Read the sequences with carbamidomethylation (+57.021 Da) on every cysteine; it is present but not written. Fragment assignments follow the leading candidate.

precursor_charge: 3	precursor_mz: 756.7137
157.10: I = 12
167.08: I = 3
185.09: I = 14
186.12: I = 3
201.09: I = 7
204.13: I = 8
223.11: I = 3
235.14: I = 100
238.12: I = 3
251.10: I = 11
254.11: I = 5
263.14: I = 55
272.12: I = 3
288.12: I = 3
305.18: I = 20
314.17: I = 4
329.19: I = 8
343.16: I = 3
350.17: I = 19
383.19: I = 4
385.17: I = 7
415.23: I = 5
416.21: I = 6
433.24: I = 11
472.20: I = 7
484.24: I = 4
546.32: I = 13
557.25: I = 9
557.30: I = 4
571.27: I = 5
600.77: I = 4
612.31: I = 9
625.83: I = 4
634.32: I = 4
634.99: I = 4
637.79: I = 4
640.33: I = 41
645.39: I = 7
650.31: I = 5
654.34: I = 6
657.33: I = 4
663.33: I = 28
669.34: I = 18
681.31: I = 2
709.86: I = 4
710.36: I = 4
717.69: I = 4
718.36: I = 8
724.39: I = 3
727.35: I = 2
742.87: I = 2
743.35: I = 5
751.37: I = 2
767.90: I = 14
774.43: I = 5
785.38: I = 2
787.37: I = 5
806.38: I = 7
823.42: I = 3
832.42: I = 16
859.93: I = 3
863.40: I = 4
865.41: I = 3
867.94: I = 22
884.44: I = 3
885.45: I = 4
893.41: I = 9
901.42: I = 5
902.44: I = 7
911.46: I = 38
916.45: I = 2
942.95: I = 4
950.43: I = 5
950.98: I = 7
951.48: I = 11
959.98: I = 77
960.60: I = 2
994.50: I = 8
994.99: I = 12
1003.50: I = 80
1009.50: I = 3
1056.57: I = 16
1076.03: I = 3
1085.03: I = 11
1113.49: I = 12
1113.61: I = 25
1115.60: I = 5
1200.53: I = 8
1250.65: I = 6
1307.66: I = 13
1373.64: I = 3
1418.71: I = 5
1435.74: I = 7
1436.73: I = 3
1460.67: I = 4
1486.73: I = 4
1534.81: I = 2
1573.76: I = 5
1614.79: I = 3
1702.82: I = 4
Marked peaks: 204.13: y2; 305.18: y3; 433.24: y4; 546.32: y5; 645.39: y6; 774.43: y7; 1056.57: y10; 557.30: y11²⁺; 1250.65: y12; 625.83: y12²⁺; 1307.66: y13; 654.34: y13²⁺; 1435.74: y14; 718.36: y14²⁺; 767.90: y15²⁺; 832.42: y16²⁺; 867.94: y17²⁺; 911.46: y18²⁺; 959.98: y19²⁺; 640.33: y19³⁺; 1003.50: y20²⁺; 669.34: y20³⁺; 1085.03: y21²⁺; 263.14: b2; 350.17: b3; 186.12: y2-H2O; 415.23: y4-H2O; 416.21: y4-NH3; 1418.71: y14-NH3; 709.86: y14-NH3²⁺; 823.42: y16-H2O²⁺; 902.44: y18-H2O²⁺; 950.98: y19-H2O²⁺; 951.48: y19-NH3²⁺; 994.50: y20-H2O²⁺; 994.99: y20-NH3²⁺; 1076.03: y21-H2O²⁺; 235.14: a2; 157.10: internal SP-CO; 167.08: internal SP-H2O; 185.09: internal SP; 201.09: internal AE; 223.11: internal YS-CO; 251.10: internal YS; 254.11: internal SPS-H2O; 272.12: internal SPS; 288.12: internal SAE; 343.16: internal SPSA; 385.17: internal PSAE; 484.24: internal PSAEV; 710.36: y14-NH3²⁺ isotope
Shortlist:
  VYSPSAEVQGHGPGQEVLQTGK (confidence 99%)
Modifications: none | Calculated mass: 2267.1182 Da | Bond coverage: 18 of 21 | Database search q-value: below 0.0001 | Protein: DUF971 domain-containing protein (H16_A0444, Q0KEH7) | Taxon: Cupriavidus necator | Observed mass: 2267.119 Da

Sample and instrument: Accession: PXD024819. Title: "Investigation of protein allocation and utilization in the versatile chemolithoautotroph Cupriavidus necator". In terms of species, the sample is from Cupriavidus necator H16. Sample details: strain: H16 (DSM 428); genome: GCA_000009285.2; material: whole cells; setting: chemostat steady state; medium: minimal medium, ammonium limitation (fructose carbon source); dilution rate: 0.25 per hour. The digesting enzyme was trypsin. How were the spectra acquired? On Q Exactive HF, using HCD.